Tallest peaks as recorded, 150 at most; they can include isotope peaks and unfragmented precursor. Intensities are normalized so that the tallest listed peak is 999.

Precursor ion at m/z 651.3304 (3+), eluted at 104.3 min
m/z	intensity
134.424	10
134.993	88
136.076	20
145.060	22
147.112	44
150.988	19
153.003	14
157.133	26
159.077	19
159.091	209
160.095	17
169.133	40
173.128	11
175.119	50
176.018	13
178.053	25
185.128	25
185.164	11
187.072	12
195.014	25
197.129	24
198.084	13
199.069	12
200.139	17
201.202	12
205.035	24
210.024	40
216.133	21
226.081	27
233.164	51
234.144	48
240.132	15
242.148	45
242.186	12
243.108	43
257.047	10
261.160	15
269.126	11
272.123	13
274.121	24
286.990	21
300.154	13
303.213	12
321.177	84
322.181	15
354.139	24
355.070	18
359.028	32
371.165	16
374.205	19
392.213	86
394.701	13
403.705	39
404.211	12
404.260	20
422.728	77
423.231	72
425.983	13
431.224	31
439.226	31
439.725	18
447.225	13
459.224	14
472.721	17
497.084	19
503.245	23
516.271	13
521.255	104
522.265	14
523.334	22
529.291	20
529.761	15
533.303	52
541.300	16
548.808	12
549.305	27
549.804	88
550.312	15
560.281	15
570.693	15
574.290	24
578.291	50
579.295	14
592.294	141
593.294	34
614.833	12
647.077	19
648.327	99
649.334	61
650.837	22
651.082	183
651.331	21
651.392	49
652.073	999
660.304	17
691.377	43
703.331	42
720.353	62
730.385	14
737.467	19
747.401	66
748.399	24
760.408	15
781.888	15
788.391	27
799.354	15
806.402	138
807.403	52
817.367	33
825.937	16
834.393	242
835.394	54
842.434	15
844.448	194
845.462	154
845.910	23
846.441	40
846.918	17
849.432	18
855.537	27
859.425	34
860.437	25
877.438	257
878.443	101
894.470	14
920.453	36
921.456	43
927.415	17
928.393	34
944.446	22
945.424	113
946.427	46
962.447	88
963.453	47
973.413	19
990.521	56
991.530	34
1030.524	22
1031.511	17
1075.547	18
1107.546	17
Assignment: SGSKAFLDALQNQAEASSK, 99%
Theoretical neutral mass: 1950.9647 Da; Precursor error: +2.4 ppm; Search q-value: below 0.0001; From protein: Heat shock protein 75 kDa, mitochondrial (TRAP1, Q12931); Residues: 178-196; Organism: Homo sapiens; Observed mass: 1950.969 Da; Residues whose order the peaks leave open: S1-G2, S3-A5
Fragment ions: y1 (147.11), y2 (234.14), y3 (321.18), y4 (392.21), y5 (521.26), y6 (592.29), y7 (720.35), y8 (834.39), y9 (962.45), b2 (145.06), b5 (431.22), b6 (578.29), b7 (691.38), b8 (806.40), b8++ (403.71), b9 (877.44), b9++ (439.23), b10 (990.52), y2-H2O (216.13), y4-H2O (374.21), y5-H2O (503.25), y7-NH3 (703.33), y8-NH3 (817.37), y9-H2O (944.45), y9-NH3 (945.42), y9-H2O++ (472.72), y10-NH3++ (529.76), b6-H2O (560.28), b8-H2O (788.39), b8-H2O++ (394.70), b9-H2O (859.43), parent+++ (651.33), int(AL-CO) (157.13), int(AS) (159.08), int(AL) (185.13), int(DA) (187.07), int(KA) (200.14), int(FL-CO) (233.16), int(LQ) (242.15), int(QN) (243.11), int(FL) (261.16), int(AEA) (272.12), int(LDA) (300.15), int(QNQ) (371.17), int(AFLD) (447.23), y3 isotope (322.18), b9++ isotope (439.73), b6 isotope (579.30), y6 isotope (593.29), b8 isotope (807.40), y8 isotope (835.39), b9 isotope (878.44), y9-NH3 isotope (946.43), y9 isotope (963.45), b10 isotope (991.53)

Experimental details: The study covers Homo sapiens and Mus musculus. Proteins were cut into peptides with trypsin. Note that the instrument was Q Exactive.